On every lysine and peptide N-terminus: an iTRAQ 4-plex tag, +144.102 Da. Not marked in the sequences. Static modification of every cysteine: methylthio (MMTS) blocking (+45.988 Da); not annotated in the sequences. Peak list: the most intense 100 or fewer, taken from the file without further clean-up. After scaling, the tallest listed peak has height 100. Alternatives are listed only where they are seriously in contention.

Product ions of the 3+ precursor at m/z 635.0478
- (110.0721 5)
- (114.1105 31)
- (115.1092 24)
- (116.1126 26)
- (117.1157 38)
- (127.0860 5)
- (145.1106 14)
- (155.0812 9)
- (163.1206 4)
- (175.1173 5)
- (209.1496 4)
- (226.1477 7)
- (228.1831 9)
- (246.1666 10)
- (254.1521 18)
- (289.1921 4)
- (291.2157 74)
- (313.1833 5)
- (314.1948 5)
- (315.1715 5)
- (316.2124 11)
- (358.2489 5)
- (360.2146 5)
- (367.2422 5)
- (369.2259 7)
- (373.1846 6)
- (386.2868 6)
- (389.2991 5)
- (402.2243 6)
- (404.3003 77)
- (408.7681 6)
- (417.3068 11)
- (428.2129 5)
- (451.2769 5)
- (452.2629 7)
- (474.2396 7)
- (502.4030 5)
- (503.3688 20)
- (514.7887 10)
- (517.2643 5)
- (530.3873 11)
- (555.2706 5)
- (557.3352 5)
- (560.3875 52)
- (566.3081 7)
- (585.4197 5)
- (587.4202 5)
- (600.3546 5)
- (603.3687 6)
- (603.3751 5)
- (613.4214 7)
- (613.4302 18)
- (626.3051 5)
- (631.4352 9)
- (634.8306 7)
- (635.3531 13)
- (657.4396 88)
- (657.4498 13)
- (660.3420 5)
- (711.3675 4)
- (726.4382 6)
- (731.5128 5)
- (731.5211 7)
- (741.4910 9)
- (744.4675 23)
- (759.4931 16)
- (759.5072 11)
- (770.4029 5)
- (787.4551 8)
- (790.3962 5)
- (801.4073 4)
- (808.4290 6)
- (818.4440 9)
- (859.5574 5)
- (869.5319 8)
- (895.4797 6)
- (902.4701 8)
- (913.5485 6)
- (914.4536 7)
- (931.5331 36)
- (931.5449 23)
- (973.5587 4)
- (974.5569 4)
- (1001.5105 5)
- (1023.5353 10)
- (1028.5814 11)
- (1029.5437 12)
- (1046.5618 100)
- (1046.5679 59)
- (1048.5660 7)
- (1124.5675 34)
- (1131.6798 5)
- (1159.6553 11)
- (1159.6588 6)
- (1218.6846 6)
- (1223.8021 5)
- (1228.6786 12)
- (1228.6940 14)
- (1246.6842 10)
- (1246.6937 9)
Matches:
1. KLTQGDDLSPGVLK (99%)
PTMs: only the fixed ones | Precursor error: +3.4 ppm | Matched intensity: 54% | Bonds covered: 13 of 13 | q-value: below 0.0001 | Source protein: DNA-directed RNA polymerase subunit beta (rpoB, B5ELX2) | Protein's organism: Acidithiobacillus ferrooxidans | Observed mass: 1902.122 Da
Assigned peaks: reporter = 114.1105, reporter = 115.1092, reporter = 116.1126, reporter = 117.1157, PG-28 internal = 127.0860, cleaved tag = 145.1106, PG internal = 155.0812, y1 = 291.2157, y2-18 = 386.2868, y2 = 404.3003, b5^2+ = 408.7681, b1 = 417.3068, a2 = 502.4030, y3 = 503.3688, b7-18^2+ = 514.7887, b2 = 530.3873, y4 = 560.3875, b3-18 = 613.4302, b3 = 631.4352, y5 = 657.4396, b4-18 = 741.4910, y6 = 744.4675, b4 = 759.4931, b6-18 = 913.5485, b6 = 931.5449, b7-17 = 1029.5437, b7 = 1046.5679, b8 = 1159.6553, a9 = 1218.6846, b9-18 = 1228.6786, b9 = 1246.6842

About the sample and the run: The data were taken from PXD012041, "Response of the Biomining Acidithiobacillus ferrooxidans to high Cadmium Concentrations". Organism: Acidithiobacillus ferrooxidans ATCC 53993. Conditions of this sample: strain: ATCC 53993; material: cells; itraq mix: control (114), adapted to 100 mM CdSO4 (115), 60 min shock in 75 mM CdSO4 (116). The peptides result from digestion with trypsin. Instrument of acquisition: TripleTOF 5600.